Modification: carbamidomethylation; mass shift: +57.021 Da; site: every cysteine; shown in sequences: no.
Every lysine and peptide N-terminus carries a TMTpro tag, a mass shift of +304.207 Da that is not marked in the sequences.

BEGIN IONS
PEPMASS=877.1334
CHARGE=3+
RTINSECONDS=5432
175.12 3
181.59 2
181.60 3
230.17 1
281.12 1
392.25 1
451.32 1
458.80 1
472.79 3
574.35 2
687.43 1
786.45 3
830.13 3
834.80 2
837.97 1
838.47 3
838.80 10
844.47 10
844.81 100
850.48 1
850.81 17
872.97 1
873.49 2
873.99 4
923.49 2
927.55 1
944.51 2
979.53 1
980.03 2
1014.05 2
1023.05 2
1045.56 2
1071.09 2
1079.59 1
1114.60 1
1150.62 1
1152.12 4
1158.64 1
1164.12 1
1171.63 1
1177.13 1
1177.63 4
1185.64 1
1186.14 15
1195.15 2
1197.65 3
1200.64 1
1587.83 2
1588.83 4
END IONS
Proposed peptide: SIS(ph)LTRPGSSTLTSAPNSILSR - 0.80 or S(ph)ISLTRPGSSTLTSAPNSILSR - 0.15
The site of the modification is ambiguous.
Protein match: Pleckstrin homology domain-containing family A member 2 (Plekha2, Q9ERS5)
Annotation (first sequence):
- 175.12: y1
- 786.45: y7
- 944.51: y9
- 1045.56: y10
- 1158.64: y11
- 1587.83: y16
- 979.53: y19++
- 392.25: b1
- 1014.05: y20-H3PO4++
- 574.35: b3-H3PO4
- 687.43: b4-H3PO4
- 472.79: b6-H3PO4++
- 837.97: b14-H3PO4++
- 873.49: b15-H3PO4++
- 844.47: precursor-H3PO4+++
- 838.47: b14-H3PO4++ isotope
- 873.99: b15-H3PO4++ isotope
- 980.03: y19++ isotope

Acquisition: Organism(s): Mus musculus. The sample: strain: Collaborative Cross strains (mixed in multiplex); material: heart; treatment: fasted 6 hours; extract: Fe-NTA phosphopeptide enrichment; multiplexed samples: male and female mice of 58 Collaborative Cross strains plus pooled reference. The protease here was trypsin. The peptide ions were fragmented by HCD.